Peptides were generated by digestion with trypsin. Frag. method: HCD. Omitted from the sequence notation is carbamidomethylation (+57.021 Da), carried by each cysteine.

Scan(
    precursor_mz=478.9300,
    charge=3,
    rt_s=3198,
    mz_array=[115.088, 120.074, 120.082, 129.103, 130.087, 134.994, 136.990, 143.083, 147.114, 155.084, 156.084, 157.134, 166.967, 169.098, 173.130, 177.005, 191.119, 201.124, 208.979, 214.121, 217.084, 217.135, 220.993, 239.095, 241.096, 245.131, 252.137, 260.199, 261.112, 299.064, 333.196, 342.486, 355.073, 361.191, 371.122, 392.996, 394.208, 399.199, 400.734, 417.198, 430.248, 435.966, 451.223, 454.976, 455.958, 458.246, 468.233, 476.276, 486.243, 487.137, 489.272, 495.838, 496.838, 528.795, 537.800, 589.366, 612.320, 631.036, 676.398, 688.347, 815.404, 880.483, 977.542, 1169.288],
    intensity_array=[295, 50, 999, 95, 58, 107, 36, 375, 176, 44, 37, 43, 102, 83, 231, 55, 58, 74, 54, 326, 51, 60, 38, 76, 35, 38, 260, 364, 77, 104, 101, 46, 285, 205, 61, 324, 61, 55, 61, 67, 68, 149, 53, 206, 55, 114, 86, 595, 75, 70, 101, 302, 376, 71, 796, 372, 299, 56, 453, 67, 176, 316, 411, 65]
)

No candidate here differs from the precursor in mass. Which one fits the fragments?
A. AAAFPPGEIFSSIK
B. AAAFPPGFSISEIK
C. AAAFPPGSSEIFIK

B fits best. Ion matches (b and y): 11 for A, 14 for B and 11 for C.

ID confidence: 0.99
Peak labels:
| m/z | ion |
|---|---|
| 115.088 | a2 |
| 120.082 | immonium F |
| 129.103 | y1-H2O |
| 130.087 | y1-NH3 |
| 143.083 | b2 |
| 147.114 | y1 |
| 155.084 | internal PG |
| 173.130 | internal SI-CO |
| 201.124 | internal SI |
| 214.121 | b3 |
| 217.084 | internal SE |
| 217.135 | internal FP-CO |
| 245.131 | internal FP |
| 252.137 | internal PPG |
| 260.199 | y2 |
| 333.196 | a4 |
| 361.191 | b4 |
| 430.248 | a5 |
| 458.246 | b5 |
| 476.276 | y4 |
| 486.243 | internal PPGFS |
| 489.272 | y9++ |
| 528.795 | y10-H2O++ |
| 537.800 | y10++ |
| 589.366 | y5 |
| 612.320 | b7 |
| 676.398 | y6 |
| 880.483 | y8 |
| 977.542 | y9 |